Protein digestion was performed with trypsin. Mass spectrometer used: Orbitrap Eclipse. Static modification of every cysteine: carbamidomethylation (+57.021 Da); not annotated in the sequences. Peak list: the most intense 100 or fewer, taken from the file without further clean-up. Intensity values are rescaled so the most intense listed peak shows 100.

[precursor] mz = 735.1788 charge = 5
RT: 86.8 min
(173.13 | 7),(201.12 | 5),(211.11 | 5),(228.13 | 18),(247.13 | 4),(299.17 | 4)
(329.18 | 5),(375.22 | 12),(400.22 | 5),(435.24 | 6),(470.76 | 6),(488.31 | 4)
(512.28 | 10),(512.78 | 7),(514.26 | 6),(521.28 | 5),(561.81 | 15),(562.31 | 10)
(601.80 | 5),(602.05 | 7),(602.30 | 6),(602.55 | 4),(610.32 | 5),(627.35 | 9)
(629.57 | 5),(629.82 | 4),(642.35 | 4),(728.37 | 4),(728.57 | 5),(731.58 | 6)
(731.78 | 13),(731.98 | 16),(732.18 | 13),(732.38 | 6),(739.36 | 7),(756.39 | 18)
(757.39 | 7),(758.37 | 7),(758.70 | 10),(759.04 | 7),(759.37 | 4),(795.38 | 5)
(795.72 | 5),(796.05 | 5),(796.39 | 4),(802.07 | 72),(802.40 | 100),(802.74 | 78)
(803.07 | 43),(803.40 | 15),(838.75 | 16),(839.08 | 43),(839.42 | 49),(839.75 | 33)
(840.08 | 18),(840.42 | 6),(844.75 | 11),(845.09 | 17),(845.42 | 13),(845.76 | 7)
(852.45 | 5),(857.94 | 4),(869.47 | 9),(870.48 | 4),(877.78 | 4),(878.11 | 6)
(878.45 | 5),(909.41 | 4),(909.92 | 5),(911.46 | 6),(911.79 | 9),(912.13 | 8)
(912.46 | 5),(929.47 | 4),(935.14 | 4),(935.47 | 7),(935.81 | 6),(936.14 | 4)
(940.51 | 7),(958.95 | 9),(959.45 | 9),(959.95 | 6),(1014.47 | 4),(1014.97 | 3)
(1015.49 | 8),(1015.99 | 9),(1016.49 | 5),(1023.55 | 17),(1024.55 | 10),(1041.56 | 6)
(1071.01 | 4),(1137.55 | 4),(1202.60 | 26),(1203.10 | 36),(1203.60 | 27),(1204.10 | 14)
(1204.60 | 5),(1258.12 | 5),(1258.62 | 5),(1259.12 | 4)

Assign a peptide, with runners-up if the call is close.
{"LNATNIELATVQPGQNFHMFTKEELEEVIKDI": "99%"}

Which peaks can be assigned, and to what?
  173.13 internal TV-CO
  201.12 internal TV
  211.11 b2-NH3
  228.13 b2
  247.13 y2
  299.17 b3
  329.18 internal TNI
  375.22 y3
  400.22 b4
  488.31 y4
  514.26 b5
  610.32 b6-NH3
  627.35 b6
  731.58 p-H2O^5
  731.78 p-NH3^5
  731.98 p-NH3^5 M+1
  732.18 p-NH3^5 M+2
  732.38 p-NH3^5 M+3
  739.36 b7-NH3
  756.39 b7
  757.39 b7 M+1
  802.07 y20+++
  802.40 y20+++ M+1
  802.74 y20+++ M+2
  803.07 y20+++ M+3
  844.75 y21+++
  845.09 y21+++ M+1
  845.42 y21+++ M+2
  845.76 y21+++ M+3
  852.45 b8-NH3
  869.47 b8
  870.48 b8 M+1
  877.78 y22+++
  878.11 y22+++ M+1
  878.45 y22+++ M+2
  911.46 y23+++
  911.79 y23+++ M+1
  912.13 y23+++ M+2
  912.46 y23+++ M+3
  935.14 y24+++
  935.47 y24+++ M+1
  935.81 y24+++ M+2
  936.14 y24+++ M+3
  940.51 b9
  1023.55 b10-H2O
  1024.55 b10-H2O M+1
  1041.56 b10
  1202.60 y20++
  1203.10 y20++ M+1
  1203.60 y20++ M+2
  1204.10 y20++ M+3
  1258.12 y21-NH3++
  1258.62 y21-NH3++ M+1
  1259.12 y21-NH3++ M+2